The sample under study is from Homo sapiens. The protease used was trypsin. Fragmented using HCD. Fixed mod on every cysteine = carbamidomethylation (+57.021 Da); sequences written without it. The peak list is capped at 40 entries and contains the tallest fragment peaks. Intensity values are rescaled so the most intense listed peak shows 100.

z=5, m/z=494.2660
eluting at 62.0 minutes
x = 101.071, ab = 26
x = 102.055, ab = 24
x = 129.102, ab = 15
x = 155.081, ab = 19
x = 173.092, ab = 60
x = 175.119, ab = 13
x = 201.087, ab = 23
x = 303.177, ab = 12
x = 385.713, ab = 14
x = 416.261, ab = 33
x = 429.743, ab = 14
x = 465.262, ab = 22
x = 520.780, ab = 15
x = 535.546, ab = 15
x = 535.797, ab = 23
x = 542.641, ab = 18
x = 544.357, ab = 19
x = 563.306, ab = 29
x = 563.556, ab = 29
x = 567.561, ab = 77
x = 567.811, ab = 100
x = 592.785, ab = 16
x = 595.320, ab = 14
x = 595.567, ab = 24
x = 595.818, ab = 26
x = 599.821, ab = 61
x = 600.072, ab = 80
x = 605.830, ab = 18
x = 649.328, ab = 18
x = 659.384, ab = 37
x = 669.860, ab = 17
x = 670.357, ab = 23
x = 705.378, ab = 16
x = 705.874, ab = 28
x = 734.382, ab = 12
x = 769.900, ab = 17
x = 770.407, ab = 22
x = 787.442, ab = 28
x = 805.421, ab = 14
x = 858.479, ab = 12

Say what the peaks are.
173.092 -> a2; 659.384 -> y5; 416.261 -> y3; 705.874 -> b12^2; 787.442 -> y6; 101.071 -> Imm-Q; 102.055 -> Imm-E; 201.087 -> b2; 770.407 -> b13^2 isotope; 465.262 -> y8^2; 544.357 -> y4; 649.328 -> b11^2; 542.641 -> y14^3; 769.900 -> b13^2; 592.785 -> b10^2; 520.780 -> y9-NH3^2; 429.743 -> y7^2; 385.713 -> y6-NH3^2; 805.421 -> b14^2; 175.119 -> y1; 303.177 -> y2; 858.479 -> y7

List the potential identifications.
AEQLRDEARDLLQAAQDKLQR, secure, 99%

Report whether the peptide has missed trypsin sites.
The chain stayed uncut after R5, R9 and K18, which makes 3.